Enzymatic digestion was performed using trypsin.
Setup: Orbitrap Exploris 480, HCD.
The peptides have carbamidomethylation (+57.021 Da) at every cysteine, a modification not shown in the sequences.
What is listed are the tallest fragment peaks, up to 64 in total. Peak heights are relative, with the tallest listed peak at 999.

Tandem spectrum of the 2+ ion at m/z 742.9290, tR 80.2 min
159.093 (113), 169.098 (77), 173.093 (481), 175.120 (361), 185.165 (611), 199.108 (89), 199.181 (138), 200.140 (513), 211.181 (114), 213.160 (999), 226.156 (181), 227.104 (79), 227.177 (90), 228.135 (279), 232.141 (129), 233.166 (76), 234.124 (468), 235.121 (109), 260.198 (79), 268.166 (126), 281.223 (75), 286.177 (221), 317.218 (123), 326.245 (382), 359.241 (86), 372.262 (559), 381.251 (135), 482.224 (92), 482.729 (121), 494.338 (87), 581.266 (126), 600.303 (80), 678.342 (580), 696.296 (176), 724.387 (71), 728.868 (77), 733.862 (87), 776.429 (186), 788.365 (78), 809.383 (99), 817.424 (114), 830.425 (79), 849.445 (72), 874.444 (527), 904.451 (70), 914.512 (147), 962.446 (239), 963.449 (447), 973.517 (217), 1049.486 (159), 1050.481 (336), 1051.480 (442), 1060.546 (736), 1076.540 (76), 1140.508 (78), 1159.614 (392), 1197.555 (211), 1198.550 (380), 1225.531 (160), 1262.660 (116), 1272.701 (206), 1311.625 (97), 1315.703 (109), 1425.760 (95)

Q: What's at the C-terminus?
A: Residue: lysine (K).

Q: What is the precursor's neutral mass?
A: 1483.843 Da. Working: subtract the proton mass 1.00728 from the m/z, then multiply by 2.

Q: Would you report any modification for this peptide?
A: No, none.

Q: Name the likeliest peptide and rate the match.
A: VLIVSVGGSWDPKK (0.99)

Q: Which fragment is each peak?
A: 159.093 (immonium W), 185.165 (a2), 213.160 (b2), 268.166 (int VSV-18), 286.177 (int VSV), 326.245 (b3), 372.262 (y3), 494.338 (b5-18), 817.424 (y7), 874.444 (y8), 973.517 (y9), 1060.546 (y10), 1159.614 (y11), 1272.701 (y12)

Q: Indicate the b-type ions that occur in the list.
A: b2 and b3.